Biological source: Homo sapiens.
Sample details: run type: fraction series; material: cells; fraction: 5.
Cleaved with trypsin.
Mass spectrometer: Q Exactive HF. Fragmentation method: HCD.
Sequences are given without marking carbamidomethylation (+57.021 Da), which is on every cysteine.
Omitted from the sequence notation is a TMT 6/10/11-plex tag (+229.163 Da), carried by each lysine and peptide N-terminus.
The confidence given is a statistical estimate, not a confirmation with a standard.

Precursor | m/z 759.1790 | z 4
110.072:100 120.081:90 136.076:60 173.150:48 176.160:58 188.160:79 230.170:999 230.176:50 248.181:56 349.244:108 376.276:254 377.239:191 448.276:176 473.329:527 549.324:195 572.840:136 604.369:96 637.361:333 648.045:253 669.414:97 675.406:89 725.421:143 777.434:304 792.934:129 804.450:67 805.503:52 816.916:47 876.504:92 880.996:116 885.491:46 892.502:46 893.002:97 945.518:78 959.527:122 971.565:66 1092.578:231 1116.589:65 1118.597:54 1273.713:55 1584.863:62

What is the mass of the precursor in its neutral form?
3032.687 Da, i.e. (m/z − 1.00728) × 4.

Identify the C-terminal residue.
That is lysine (K).

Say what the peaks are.
376.28 (y1 +K), 473.33 (y2 +P), 604.37 (y3 +M), 675.41 (y4 +A), 804.45 (y5 +E), 572.84 (y8 2+ +ALR), 1273.71 (y9 +E), 637.36 (y9 2+), 1584.86 (y12 +PVD), 792.93 (y12 2+), 971.57 (y13 2+ +K), 648.05 (y13 3+), 377.24 (b1 +F), 448.28 (b2 +A), 549.32 (b3 +T), 777.43 (b5 +VE), 876.50 (b6 +V), 1092.58 (b8 +TD), 725.42 (b9 2+ +K), 881.00 (b12 2+ +PVD), 945.52 (b13 2+ +E), 349.24 (a1), 669.41 (int DKPV), 120.08 (imm. F), 230.17 (tag ion)

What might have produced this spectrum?
1. FATVEVTDKPVDEALREAMPK, probability 99%

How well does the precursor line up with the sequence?
Using the theoretical m/z of 759.1779, one obtains an error of +1.4 ppm.

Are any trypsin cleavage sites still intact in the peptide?
It contains 1, located after R16.

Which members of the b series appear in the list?
b1, b2, b3, b5, b6, b8, b9, b12 and b13.

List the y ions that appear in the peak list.
y1, y2, y3, y4, y5, y8, y9, y12 and y13.